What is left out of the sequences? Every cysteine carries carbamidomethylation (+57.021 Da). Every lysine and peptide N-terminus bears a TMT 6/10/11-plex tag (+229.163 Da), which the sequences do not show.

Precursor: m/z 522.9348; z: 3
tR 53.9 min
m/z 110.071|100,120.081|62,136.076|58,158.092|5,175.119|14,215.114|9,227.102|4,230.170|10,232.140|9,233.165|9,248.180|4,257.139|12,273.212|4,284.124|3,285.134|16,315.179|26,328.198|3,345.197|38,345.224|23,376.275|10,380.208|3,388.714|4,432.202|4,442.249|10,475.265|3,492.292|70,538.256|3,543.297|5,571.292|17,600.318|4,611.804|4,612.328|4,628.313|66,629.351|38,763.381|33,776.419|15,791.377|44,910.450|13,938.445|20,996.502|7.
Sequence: DPEGYFHFIGR
Est. probability: 99%
Explained intensity: 96%
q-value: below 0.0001
Source protein: Acyl-coenzyme A synthetase ACSM2, mitochondrial (Acsm2, Q8K0L3)
Residues: 452-462
Species: Mus musculus
Residues whose order the peaks leave open: none
Peaks accounted for:
immonium H	110.071
y4+	492.292
b4+	628.313
immonium F	120.081
immonium Y	136.076
b5+	791.377
y5+	629.351
b1+	345.197
a5+	763.381
y5++	315.179
y3+	345.224
b6+	938.445
b3+	571.292
int(FH)	285.134
y6+	776.419
y1+	175.119
a6+	910.450
int(FH-CO)	257.139
b2+	442.249
cleaved tag	230.170
y2-NH3+	215.114
y2+	232.140
y8+	996.502
a3+	543.297
y1-NH3+	158.092
y10++	611.804
int(FHF)	432.202
int(PE)	227.102
a4+	600.318
y6++	388.714
y5-NH3+	612.328
y4-NH3+	475.265
y3-NH3+	328.198
b7++	538.256
int(PEG)	284.124

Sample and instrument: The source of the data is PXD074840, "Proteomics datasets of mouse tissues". The material is from Mus musculus. Digestion of the proteins employed trypsin. Instrument: Orbitrap Exploris 240 (fragmentation by HCD).